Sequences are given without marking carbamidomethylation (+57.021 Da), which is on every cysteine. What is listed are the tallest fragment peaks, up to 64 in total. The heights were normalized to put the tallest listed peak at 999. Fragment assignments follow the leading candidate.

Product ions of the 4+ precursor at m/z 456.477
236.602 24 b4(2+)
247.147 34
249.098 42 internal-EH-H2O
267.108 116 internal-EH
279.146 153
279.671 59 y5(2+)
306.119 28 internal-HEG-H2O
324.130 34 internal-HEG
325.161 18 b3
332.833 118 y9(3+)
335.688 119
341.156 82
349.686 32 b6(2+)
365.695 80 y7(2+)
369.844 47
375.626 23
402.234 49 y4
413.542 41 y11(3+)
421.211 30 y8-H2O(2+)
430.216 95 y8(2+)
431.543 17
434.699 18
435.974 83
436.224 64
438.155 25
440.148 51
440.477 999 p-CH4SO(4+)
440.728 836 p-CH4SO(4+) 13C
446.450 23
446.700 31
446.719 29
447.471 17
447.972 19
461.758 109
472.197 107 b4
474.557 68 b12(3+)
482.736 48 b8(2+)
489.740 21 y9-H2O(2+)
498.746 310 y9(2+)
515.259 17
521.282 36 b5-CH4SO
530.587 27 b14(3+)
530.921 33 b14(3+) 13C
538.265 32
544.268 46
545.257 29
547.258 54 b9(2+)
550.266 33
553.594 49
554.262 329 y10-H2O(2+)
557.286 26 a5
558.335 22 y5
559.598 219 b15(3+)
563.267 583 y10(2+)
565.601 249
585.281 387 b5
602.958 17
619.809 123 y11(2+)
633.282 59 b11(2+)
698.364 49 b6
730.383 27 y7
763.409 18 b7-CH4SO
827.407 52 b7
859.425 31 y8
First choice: [Gln->pyro-Glu]-QRGM[Oxidation]IIEHEGDRPASK [almost certain, 99%]
Calculated monoisotopic mass: 1821.8792 Da | Matched intensity: 79% | Backbone bonds with an ion: 11 of 15 | Observed mass: 1821.879 Da | Residues the ladder does not order: Q1-G3, G10-D11, P13-A14

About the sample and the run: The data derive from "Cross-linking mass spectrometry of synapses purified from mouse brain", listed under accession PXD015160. The biological source of the sample is Mus musculus. The sample: material: hippocampal synaptosomes; treatment: DSSO cross-linking. Protein cleavage by trypsin. Instrument: LTQ Orbitrap, CID.